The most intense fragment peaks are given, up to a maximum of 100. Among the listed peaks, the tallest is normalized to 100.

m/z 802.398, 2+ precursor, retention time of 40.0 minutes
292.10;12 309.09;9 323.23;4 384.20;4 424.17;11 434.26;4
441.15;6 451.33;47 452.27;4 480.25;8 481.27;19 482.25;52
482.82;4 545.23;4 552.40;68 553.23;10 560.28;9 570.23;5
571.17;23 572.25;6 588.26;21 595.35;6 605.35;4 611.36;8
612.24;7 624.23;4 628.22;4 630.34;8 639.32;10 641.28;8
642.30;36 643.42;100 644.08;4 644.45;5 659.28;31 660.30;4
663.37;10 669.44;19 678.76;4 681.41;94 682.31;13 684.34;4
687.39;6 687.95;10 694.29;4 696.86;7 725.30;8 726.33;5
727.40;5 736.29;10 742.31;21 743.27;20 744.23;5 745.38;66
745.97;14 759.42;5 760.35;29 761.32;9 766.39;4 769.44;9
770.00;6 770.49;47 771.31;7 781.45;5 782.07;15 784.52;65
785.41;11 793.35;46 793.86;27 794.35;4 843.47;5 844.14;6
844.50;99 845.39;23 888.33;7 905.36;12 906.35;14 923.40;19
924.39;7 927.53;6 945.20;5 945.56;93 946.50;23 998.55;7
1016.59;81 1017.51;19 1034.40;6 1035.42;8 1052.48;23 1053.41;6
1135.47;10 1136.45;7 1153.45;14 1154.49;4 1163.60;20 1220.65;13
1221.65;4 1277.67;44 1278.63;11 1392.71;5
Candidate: NPDGGFATYETK[+304.2071]
Confidence: 99%
Next best: none in contention
Calculated monoisotopic mass: 1602.7850 Da
Organism: Homo sapiens
Measured neutral mass: 1602.781 Da
Fragment annotation: 844.50: y4, 681.41: y3, 945.56: y5, 1016.59: y6, 552.40: y2, 745.38: y11 2+, 451.33: y1, 793.35: precursor-H2O 2+, 1277.67: y9, 642.30: b7-NH3, 659.28: b7, 760.35: b8, 1052.48: b10, 946.50: y5 isotope, 571.17: b6-NH3, 845.39: y4 isotope, 742.31: b8-H2O, 588.26: b6, 1163.60: y7, 923.40: b9, 1017.51: y6 isotope, 1153.45: b11, 906.35: b9-NH3, 1220.65: y8, 682.31: y3 isotope, 905.36: b9-H2O, 424.17: b5-NH3, 1278.63: y9 isotope, 663.37: y3-H2O, 639.32: y9 2+, 553.23: y2 isotope, 1135.47: b11-H2O, 560.28: a6, 309.09: b3-H2O, 761.32: b8 isotope, 1035.42: b10-NH3, 641.28: b7-H2O, 696.86: y10 2+, 998.55: y6-H2O, 924.39: b9 isotope, 1034.40: b10-H2O, 572.25: b6-NH3 isotope, 441.15: b5, 927.53: y5-H2O, 1053.41: b10 isotope, 1392.71: y10, 570.23: b6-H2O, 660.30: b7 isotope, 452.27: y1 isotope, 384.20: b4, 1221.65: y8 isotope, 434.26: y1-NH3, 1154.49: b11 isotope

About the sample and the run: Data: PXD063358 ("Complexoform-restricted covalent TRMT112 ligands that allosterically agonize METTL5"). Sample species: Homo sapiens. Experimental condition: strain: Ramos; material: cells; extract: streptavidin enrichment of probe-labelled proteins (protein-directed ABPP); method: TMT multiplex, MS3, Orbitrap; multiplexed conditions: DMSO or competitors FWG-1A, FWG-1B, FWG-2A, FWG-2B (50 µM, 3 h) followed by alkyne probes FWG-3A, FWG-3B, FWG-4A, FWG-4B (10 µM, 1 h); fraction: 04. Protein digestion was performed with trypsin. Fragmentation technique: CID. The fragment scans are low resolution (about ±0.5 m/z).